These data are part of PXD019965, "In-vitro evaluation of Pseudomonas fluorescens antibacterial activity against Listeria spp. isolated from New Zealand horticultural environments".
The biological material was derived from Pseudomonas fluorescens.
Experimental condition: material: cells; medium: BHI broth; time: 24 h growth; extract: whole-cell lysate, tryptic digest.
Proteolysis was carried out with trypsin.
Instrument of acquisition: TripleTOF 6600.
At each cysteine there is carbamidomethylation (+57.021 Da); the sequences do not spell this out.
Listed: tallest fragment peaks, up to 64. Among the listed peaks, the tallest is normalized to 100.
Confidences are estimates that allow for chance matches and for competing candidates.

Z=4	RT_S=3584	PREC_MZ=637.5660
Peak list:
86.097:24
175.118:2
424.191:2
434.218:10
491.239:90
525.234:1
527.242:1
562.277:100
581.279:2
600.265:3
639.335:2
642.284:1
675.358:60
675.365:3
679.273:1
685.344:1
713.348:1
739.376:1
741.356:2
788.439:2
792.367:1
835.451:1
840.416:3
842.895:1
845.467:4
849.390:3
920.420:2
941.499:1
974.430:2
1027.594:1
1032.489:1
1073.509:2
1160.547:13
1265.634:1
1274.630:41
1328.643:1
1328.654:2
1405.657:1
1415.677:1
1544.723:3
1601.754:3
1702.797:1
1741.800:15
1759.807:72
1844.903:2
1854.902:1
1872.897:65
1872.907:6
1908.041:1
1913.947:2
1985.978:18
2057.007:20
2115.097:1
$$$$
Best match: SAHGASKVYMQPASEGTGIIAGGAMR [very likely]
PTMs: none | Chemical formula: C107H175N33O35S2 | Monoisotopic mass: 2546.2370 Da | Precursor mass error: -0.8 ppm | Organism: Pseudomonas fluorescens | Observed mass: 2546.235 Da | Order taken from the database: S1-A5, S6-M10, P12-A13, G23-M25
Ion assignments:
  86.097 immonium L/I
  175.118 y1+
  424.191 b5+
  434.218 y4+
  491.239 y5+
  562.277 y6+
  675.358 y7+
  685.344 y15-H2O++
  788.439 y8+
  792.367 b16-H2O++
  842.895 b17-H2O++
  845.467 y9+
  1032.489 b10+
  1160.547 b11+
  1328.643 b13+
  1415.677 b14+
  1544.723 b15+
  1601.754 b16+
  1702.797 b17+
  1741.800 b18-H2O+
  1759.807 b18+
  1844.903 a19+
  1854.902 b19-H2O+
  1872.897 b19+
  1985.978 b20+
  2057.007 b21+